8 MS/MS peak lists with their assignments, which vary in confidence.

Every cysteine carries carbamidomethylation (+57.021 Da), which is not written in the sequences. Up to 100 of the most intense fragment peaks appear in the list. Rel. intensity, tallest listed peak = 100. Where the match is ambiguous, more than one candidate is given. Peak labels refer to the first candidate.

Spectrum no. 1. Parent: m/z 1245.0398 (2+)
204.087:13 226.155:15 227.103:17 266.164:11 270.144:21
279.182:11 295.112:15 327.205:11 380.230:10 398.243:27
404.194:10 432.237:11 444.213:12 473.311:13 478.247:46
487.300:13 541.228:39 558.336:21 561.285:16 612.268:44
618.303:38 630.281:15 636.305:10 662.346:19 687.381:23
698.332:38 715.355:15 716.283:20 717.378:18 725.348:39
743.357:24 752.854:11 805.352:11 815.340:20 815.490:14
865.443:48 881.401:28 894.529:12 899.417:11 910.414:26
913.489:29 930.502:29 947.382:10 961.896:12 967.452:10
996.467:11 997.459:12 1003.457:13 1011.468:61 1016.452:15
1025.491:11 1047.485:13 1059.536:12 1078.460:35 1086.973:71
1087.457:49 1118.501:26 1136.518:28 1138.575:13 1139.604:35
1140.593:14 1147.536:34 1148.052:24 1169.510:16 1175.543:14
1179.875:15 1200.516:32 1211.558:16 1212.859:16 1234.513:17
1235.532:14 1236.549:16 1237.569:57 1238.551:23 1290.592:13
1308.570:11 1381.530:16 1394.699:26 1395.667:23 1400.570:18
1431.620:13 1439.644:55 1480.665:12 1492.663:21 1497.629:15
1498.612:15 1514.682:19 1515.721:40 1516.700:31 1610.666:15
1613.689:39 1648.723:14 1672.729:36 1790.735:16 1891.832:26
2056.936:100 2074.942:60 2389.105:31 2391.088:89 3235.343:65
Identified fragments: 266.164 [y2], 444.213 [b5], 478.247 [y4], 541.228 [b6-H2O], 561.285 [y5-H3PO4], 612.268 [b7-H2O], 618.303 [y6-H3PO4], 630.281 [b7], 698.332 [y13²⁺], 716.283 [y6], 717.378 [y7-H3PO4], 725.348 [b8-H2O], 743.357 [b8], 815.340 [y7], 881.401 [y17-H3PO4²⁺], 899.417 [b10-H3PO4], 913.489 [y9-H3PO4], 996.467 [b11-H3PO4], 1011.468 [y9], 1139.604 [y11-H3PO4], 1234.513 [b13-H2O], 1237.569 [y11], 1290.592 [y12-H2O], 1394.699 [y14-H3PO4], 1492.663 [y14], 1648.723 [y16-H3PO4]
Match: EGLSGDALSS[Phospho]PSAPEPVVGT[Phospho]PDDK[Label:2H(4)]
Probability correct: 0.70
Alternative assignments: EGLSGDALS[Phospho]SPSAPEPVVGT[Phospho]PDDK[Label:2H(4)] 0.25
Neutral mass: 2488.065 Da

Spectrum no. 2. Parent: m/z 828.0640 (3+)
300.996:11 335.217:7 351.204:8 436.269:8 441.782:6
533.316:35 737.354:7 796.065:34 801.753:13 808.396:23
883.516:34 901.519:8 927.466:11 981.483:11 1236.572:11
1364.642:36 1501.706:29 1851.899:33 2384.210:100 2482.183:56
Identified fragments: 335.217 [y3], 351.204 [a3], 436.269 [y4], 533.316 [y5], 808.396 [b8], 883.516 [y9-H3PO4], 981.483 [y9], 1236.572 [b12], 1364.642 [b13], 1501.706 [b14], 1851.899 [b18-H3PO4], 2482.183 [precursor]
Match: R[Label:13C(6)]DTSGGIDLGEEQHPLGT[Phospho]PTPGR[Label:13C(6)]
Probability correct: 0.90
Formula: C87[13C]12H161N32O40P
Explained intensity: 61%
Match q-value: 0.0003
Neutral mass: 2481.170 Da

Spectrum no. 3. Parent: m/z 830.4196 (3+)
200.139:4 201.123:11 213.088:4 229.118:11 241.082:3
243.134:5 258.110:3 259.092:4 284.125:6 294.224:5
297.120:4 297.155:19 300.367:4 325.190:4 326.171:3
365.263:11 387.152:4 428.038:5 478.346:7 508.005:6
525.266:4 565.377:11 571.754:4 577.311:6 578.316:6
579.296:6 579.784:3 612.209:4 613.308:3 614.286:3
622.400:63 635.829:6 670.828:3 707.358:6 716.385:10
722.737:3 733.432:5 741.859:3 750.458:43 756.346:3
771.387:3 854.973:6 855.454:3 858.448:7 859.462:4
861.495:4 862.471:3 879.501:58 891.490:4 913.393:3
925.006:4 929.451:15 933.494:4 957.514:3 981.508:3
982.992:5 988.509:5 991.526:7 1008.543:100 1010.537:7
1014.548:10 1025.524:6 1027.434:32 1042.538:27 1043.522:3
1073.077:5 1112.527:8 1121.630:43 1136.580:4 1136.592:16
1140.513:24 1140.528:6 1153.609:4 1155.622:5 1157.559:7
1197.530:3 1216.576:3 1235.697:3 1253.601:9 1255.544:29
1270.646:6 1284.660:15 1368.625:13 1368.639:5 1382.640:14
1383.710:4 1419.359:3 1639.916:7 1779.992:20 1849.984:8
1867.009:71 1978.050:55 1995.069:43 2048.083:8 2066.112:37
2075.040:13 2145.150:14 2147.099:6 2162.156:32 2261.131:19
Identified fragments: 201.123 [a2], 213.088 [internal DP], 229.118 [b2], 241.082 [internal EE-H2O], 243.134 [internal LE], 258.110 [internal EQ], 259.092 [internal EE], 284.125 [internal DPA], 294.224 [y2], 297.155 [internal PAQ], 326.171 [b3], 365.263 [y3], 387.152 [internal EEQ], 478.346 [y4], 525.266 [b5], 565.377 [y5], 622.400 [y6], 635.829 [b12-H3PO4²⁺], 733.432 [y7-NH3], 750.458 [y7], 854.973 [y15-H3PO4²⁺], 861.495 [y8-H2O], 862.471 [y8-NH3], 879.501 [y8], 982.992 [y17²⁺], 991.526 [y9-NH3], 1008.543 [y9], 1043.522 [b10-H3PO4], 1121.630 [y10], 1157.559 [b11-H3PO4], 1255.544 [b11], 1270.646 [b12-H3PO4], 1368.625 [b12], 1639.916 [y14], 1779.992 [y16-H3PO4], 1867.009 [y17-H3PO4], 1995.069 [y18-H3PO4], 2066.112 [y19-H3PO4], 2075.040 [y18-H2O], 2261.131 [y20]
Match: LDPAQSAS[Phospho]R[Label:13C(6)]ENLLEEQGSIALR[Label:13C(6)]
Probability correct: 0.95
Formula: C88[13C]12H170N31O40P
Explained intensity: 60%
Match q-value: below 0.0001
Neutral mass: 2488.237 Da

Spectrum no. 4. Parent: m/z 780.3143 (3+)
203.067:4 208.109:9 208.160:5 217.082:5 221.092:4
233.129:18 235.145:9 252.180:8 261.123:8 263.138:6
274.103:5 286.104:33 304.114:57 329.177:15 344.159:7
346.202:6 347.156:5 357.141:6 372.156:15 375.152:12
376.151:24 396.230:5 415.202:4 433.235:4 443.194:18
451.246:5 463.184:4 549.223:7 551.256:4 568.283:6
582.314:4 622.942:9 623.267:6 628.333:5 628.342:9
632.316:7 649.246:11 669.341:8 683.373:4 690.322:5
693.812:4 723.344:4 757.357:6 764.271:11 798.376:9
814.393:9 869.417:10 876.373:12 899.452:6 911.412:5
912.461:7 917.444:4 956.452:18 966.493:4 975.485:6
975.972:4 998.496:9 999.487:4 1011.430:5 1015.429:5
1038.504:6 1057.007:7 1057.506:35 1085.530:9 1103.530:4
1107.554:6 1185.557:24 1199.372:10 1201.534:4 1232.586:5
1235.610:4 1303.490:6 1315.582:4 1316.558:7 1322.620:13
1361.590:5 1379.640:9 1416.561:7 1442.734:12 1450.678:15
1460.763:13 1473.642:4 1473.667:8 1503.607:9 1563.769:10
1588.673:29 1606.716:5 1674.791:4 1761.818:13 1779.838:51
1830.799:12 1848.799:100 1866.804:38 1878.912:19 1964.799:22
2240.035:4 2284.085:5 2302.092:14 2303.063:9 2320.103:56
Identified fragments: 208.160 [y2], 286.104 [b3-H2O], 304.114 [b3], 347.156 [a4], 357.141 [b4-H2O], 375.152 [b4], 451.246 [y5-H3PO4], 549.223 [y5], 917.444 [y9-H3PO4], 1015.429 [y9], 1103.530 [y10-H3PO4], 1201.534 [y10], 1316.558 [y11], 1606.716 [y15-H3PO4], 1866.804 [y17-H3PO4], 1964.799 [y17]
Match: TSDAPYDSADDWSEHIS[Phospho]SSGK[Label:2H(4)]
Probability correct: 0.60
Alternative assignments: TSDAPYDSADDWSEHISS[Phospho]SGK[Label:2H(4)] 0.15; something else 0.25
Neutral mass: 2337.921 Da

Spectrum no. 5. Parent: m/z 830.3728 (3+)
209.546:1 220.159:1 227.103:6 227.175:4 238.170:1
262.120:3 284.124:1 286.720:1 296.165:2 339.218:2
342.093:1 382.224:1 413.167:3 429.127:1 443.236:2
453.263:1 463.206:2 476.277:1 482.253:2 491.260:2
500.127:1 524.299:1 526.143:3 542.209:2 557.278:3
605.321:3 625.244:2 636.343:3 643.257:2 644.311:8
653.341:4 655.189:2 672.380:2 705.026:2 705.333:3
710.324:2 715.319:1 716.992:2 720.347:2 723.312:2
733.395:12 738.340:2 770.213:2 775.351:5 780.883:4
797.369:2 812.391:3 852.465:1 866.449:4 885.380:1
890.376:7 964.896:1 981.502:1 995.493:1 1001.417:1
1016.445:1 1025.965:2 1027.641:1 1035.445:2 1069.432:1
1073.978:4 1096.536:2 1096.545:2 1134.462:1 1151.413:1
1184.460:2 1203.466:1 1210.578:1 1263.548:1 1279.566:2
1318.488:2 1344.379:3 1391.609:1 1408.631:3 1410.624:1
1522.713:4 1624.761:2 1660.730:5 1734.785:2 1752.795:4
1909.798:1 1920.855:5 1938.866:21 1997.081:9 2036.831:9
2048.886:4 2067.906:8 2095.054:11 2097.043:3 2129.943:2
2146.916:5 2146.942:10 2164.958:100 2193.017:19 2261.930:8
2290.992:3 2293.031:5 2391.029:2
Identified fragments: 220.159 [y2-H2O], 227.103 [internal PE], 227.175 [b2], 238.170 [y2], 284.124 [internal PEG], 339.218 [y3], 413.167 [internal PEGE], 476.277 [y4], 482.253 [y8-H2O²⁺], 491.260 [y8²⁺], 542.209 [internal PEGEE], 605.321 [y5], 643.257 [internal PEGEET], 720.347 [y6], 812.391 [y14-H3PO4²⁺], 852.465 [y7], 885.380 [b15²⁺], 981.502 [y8], 1096.536 [y9], 1410.624 [b13-H3PO4], 1522.713 [y13-H3PO4], 1752.795 [y15-H3PO4], 1938.866 [y17-H3PO4], 2036.831 [y17], 2067.906 [y18-H3PO4], 2164.958 [y19-H3PO4]
Match: LLPEGEETLES[Phospho]DDEK[Label:2H(4)]DEHTSK[Label:2H(4)]
Probability correct: 0.90
Alternative assignments: LLPEGEET[Phospho]LESDDEK[Label:2H(4)]DEHTSK[Label:2H(4)] 0.10
Formula: C99H150[2H]8N25O47P
Explained intensity: 46%
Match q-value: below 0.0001
Neutral mass: 2488.097 Da

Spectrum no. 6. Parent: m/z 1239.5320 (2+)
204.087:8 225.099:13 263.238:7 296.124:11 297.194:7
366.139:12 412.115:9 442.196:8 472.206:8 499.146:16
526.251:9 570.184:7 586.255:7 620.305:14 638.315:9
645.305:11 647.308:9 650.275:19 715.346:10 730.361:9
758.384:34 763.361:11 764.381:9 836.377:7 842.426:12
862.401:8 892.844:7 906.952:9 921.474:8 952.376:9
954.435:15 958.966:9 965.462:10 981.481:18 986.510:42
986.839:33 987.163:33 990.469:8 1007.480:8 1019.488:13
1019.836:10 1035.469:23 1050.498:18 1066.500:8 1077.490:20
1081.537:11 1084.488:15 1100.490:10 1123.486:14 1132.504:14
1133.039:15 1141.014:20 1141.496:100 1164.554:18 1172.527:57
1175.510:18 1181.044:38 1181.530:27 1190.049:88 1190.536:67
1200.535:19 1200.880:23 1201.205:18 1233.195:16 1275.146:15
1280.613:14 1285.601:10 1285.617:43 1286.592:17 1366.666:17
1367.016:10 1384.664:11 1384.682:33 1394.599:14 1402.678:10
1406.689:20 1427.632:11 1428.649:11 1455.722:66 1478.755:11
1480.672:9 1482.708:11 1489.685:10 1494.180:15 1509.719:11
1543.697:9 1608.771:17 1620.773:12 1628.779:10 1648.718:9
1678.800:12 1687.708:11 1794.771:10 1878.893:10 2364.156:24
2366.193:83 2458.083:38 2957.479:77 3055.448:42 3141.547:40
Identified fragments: 412.115 [y3], 442.196 [b5-H3PO4], 472.206 [y5-H3PO4], 499.146 [y4], 570.184 [y5], 586.255 [y6-H3PO4], 638.315 [b7-H3PO4], 862.401 [b17²⁺], 952.376 [b9], 986.510 [b10-H3PO4], 990.469 [b20²⁺], 1084.488 [b10], 1100.490 [y12-H3PO4], 1141.014 [y23-H3PO4²⁺], 1181.530 [b11], 1190.536 [precursor-H3PO4²⁺], 1280.613 [b12], 1394.599 [y14], 1509.719 [b15], 1608.771 [b16]
Match: VGDST[Phospho]PVSEK[Label:2H(4)]PVSAAVDANASES[Phospho]P
Probability correct: 0.50
Alternative assignments: VGDS[Phospho]TPVSEK[Label:2H(4)]PVSAAVDANASES[Phospho]P 0.20; VGDSTPVS[Phospho]EK[Label:2H(4)]PVSAAVDANASES[Phospho]P 0.10; VGDST[Phospho]PVSEK[Label:2H(4)]PVSAAVDANAS[Phospho]ESP 0.10
Neutral mass: 2477.049 Da

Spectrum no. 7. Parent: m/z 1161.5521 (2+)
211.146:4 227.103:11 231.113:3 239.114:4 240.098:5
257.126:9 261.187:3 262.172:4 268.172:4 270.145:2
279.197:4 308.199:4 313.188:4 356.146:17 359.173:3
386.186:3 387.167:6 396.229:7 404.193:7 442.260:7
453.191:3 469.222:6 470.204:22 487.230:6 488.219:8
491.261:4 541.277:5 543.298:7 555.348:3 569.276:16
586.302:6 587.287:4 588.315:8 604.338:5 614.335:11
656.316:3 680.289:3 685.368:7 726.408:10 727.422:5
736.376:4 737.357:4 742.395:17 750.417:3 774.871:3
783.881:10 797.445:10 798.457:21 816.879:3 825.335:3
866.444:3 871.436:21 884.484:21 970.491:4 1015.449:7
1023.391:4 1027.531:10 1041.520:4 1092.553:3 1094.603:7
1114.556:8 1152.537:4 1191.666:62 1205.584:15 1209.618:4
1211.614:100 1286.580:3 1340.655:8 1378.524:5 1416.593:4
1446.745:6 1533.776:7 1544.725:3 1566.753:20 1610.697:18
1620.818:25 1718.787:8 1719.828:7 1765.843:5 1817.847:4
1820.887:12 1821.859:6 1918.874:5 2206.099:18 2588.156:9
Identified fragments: 239.114 [b2-H2O], 240.098 [b2-NH3], 257.126 [b2], 261.187 [y2-H2O], 262.172 [y2-NH3], 279.197 [y2], 308.199 [internal PPL], 386.186 [b3-H2O], 387.167 [b3-NH3], 404.193 [b3], 442.260 [y3], 487.230 [b4-H2O], 488.219 [b4-NH3], 555.348 [y4], 586.302 [b5-H2O], 587.287 [b5-NH3], 726.408 [y6], 797.445 [y7], 884.484 [y8], 1094.603 [y10], 1152.537 [precursor-H2O²⁺], 1191.666 [y11], 1340.655 [b13-H3PO4], 1446.745 [y14-H3PO4], 1533.776 [y15-H3PO4], 1544.725 [y14], 1620.818 [y16-H3PO4], 1718.787 [y16], 1817.847 [y17], 1918.874 [y18]
Match: QQFTVSSGES[Phospho]PPLSAGNIYQK[Label:2H(4)]
Probability correct: 0.98
Formula: C98H149[2H]4N26O37P
Explained intensity: 33%
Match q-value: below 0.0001
Neutral mass: 2321.090 Da

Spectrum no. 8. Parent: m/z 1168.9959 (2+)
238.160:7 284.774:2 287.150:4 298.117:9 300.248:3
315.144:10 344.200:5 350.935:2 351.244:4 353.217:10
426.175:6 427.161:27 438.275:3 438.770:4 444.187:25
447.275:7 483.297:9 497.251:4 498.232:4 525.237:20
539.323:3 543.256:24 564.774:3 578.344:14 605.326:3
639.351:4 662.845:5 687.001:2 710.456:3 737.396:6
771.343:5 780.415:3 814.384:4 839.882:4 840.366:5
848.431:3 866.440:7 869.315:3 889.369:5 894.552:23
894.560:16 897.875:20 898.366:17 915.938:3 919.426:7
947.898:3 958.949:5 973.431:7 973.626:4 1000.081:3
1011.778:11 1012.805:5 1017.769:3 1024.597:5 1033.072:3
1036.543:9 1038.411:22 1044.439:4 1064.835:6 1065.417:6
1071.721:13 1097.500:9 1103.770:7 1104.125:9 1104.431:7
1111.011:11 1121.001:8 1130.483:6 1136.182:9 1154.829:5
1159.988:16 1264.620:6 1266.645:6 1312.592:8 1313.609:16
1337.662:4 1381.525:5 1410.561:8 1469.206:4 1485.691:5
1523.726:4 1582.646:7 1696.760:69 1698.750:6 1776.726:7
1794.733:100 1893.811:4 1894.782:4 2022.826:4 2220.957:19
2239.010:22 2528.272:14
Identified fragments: 238.160 [y2], 287.150 [a2], 298.117 [b2-NH3], 315.144 [b2], 351.244 [y3], 426.175 [b3-H2O], 427.161 [b3-NH3], 438.275 [y4], 444.187 [b3], 543.256 [b4], 639.351 [y6], 897.875 [y16²⁺], 919.426 [y8], 1159.988 [precursor-H2O²⁺], 1312.592 [y12-H3PO4], 1410.561 [y12], 1582.646 [y14], 1696.760 [y16-H3PO4], 1776.726 [y16-H2O], 1794.733 [y16], 1893.811 [y17], 2022.826 [y18]
Match: QWEVPDTASECDS[Phospho]LNSSIGR[Label:13C(6)]
Probability correct: 0.85
Alternative assignments: QWEVPDTAS[Phospho]ECDSLNSSIGR[Label:13C(6)] 0.10
Formula: C86[13C]6H144N27O40PS
Explained intensity: 42%
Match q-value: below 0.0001
Neutral mass: 2335.977 Da

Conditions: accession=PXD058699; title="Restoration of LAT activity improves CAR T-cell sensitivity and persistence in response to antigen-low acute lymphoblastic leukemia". Sample from Homo sapiens. enzyme=trypsin. Data acquired on Q Exactive HF-X. Where isotope peaks gave a fragment's charge, it was converted to its singly charged m/z.